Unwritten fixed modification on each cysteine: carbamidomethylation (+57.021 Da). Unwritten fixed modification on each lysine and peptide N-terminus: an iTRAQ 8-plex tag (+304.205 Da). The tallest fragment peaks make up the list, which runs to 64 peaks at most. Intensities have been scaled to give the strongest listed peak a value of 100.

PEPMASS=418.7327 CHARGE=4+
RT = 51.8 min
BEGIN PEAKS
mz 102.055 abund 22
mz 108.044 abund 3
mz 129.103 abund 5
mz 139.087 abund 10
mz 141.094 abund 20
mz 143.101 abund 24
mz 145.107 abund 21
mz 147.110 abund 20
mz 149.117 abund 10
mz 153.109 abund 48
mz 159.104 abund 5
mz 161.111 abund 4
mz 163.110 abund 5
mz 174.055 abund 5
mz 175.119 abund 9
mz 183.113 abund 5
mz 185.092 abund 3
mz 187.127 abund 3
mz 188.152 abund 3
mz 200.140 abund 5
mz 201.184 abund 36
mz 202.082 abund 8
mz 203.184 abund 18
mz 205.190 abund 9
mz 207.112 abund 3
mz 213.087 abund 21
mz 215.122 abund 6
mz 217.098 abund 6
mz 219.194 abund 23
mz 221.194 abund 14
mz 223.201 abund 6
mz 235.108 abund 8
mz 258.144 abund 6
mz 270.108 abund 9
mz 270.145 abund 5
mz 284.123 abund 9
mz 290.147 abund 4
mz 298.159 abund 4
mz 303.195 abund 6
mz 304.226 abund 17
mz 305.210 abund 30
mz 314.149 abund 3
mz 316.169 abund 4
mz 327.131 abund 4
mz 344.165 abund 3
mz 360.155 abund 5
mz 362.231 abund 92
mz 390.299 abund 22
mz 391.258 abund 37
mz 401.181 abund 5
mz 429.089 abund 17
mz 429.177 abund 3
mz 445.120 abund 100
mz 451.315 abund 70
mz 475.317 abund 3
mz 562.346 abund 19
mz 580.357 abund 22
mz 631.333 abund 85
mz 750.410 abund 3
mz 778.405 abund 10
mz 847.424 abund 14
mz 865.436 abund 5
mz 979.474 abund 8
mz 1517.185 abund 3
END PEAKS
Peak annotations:
451.315: y1
580.357: y2
362.231: b1
631.333: b4
778.405: b5
865.436: b6
979.474: b7
562.346: y2-18
847.424: b6-18
391.258: a2
750.410: a5
270.108: internal GPD
360.155: internal PDF
102.055: immonium E
305.210: intact tag
Ranking:
#1 GGPDFSNLEK (confidence 0.99)
Monoisotopic mass: 1670.9089 Da; Error: -4.3 ppm; Backbone bonds with an ion: 7 of 9; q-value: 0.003; Neutral mass: 1670.902 Da; Residues the ladder does not order: G2-D4

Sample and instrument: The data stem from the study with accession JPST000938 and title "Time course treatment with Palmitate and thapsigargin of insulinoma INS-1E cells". Sample species: Rattus rattus. Recorded for this sample: material: INS-1E insulinoma cells; strain: INS-1E. Protein digestion was performed with trypsin. Measured on LTQ Orbitrap Velos (HCD).